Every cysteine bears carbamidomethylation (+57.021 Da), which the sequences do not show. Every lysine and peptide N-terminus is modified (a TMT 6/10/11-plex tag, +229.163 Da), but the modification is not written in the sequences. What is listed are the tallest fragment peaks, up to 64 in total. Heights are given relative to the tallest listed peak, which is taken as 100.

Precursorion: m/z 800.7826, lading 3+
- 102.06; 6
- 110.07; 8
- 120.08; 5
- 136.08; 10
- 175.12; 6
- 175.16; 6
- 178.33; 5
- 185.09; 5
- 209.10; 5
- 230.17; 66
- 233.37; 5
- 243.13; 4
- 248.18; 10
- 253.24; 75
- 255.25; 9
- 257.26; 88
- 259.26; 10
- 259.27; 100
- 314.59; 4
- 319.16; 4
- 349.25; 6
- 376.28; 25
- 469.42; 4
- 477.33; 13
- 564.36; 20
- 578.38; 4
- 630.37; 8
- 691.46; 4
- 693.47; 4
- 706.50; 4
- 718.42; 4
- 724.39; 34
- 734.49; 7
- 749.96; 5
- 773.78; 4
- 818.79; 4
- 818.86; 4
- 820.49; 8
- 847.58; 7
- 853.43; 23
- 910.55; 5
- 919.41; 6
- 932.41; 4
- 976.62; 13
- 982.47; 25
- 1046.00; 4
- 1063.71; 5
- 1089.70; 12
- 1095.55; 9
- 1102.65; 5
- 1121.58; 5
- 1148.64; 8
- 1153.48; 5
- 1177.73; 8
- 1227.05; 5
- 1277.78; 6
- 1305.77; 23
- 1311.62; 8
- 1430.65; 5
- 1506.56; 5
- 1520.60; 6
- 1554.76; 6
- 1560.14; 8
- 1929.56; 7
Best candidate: FKIELSELEECSTK (high, 99%)
Modified residues: only the fixed ones; Monoisotopic mass: 2399.3226 Da; Precursor mass error: +1.4 ppm; Bond coverage: 11 of 13; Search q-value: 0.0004; Organism: Mytilus galloprovincialis; Order taken from the database: F1-K2, S6-E7
Fragment matches:
- 102.06; 6 "imm(E)"
- 110.07; 8 "none"
- 120.08; 5 "imm(F)"
- 136.08; 10 "none"
- 175.12; 6 "none"
- 175.16; 6 "none"
- 178.33; 5 "none"
- 185.09; 5 "none"
- 209.10; 5 "none"
- 230.17; 66 "tag ion"
- 233.37; 5 "none"
- 243.13; 4 "none"
- 248.18; 10 "none"
- 253.24; 75 "none"
- 255.25; 9 "none"
- 257.26; 88 "none"
- 259.26; 10 "none"
- 259.27; 100 "none"
- 314.59; 4 "none"
- 319.16; 4 "none"
- 349.25; 6 "a(1)"
- 376.28; 25 "y(1)"
- 469.42; 4 "none"
- 477.33; 13 "y(2)"
- 564.36; 20 "y(3)"
- 578.38; 4 "none"
- 630.37; 8 "none"
- 691.46; 4 "none"
- 693.47; 4 "none"
- 706.50; 4 "a(2)"
- 718.42; 4 "none"
- 724.39; 34 "y(4)"
- 734.49; 7 "b(2)"
- 749.96; 5 "none"
- 773.78; 4 "none"
- 818.79; 4 "none"
- 818.86; 4 "none"
- 820.49; 8 "none"
- 847.58; 7 "b(3)"
- 853.43; 23 "y(5)"
- 910.55; 5 "none"
- 919.41; 6 "none"
- 932.41; 4 "none"
- 976.62; 13 "b(4)"
- 982.47; 25 "y(6)"
- 1046.00; 4 "none"
- 1063.71; 5 "none"
- 1089.70; 12 "b(5)"
- 1095.55; 9 "y(7)"
- 1102.65; 5 "none"
- 1121.58; 5 "none"
- 1148.64; 8 "none"
- 1153.48; 5 "none"
- 1177.73; 8 "none"
- 1227.05; 5 "none"
- 1277.78; 6 "a(7)"
- 1305.77; 23 "b(7)"
- 1311.62; 8 "y(9)"
- 1430.65; 5 "none"
- 1506.56; 5 "none"
- 1520.60; 6 "none"
- 1554.76; 6 "none"
- 1560.14; 8 "none"
- 1929.56; 7 "none"

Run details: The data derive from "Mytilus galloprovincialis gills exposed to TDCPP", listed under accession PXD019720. Source organism: Mytilus galloprovincialis. Conditions of this sample: run type: fraction series; material: gills; mixed conditions: control, solvent control (acetone) and TDCPP 10 µg/L at 7 and 28 days; extract: high pH reversed-phase peptide fraction; fraction: fraction 5. Digestion: trypsin. Data acquired on LTQ Orbitrap Elite.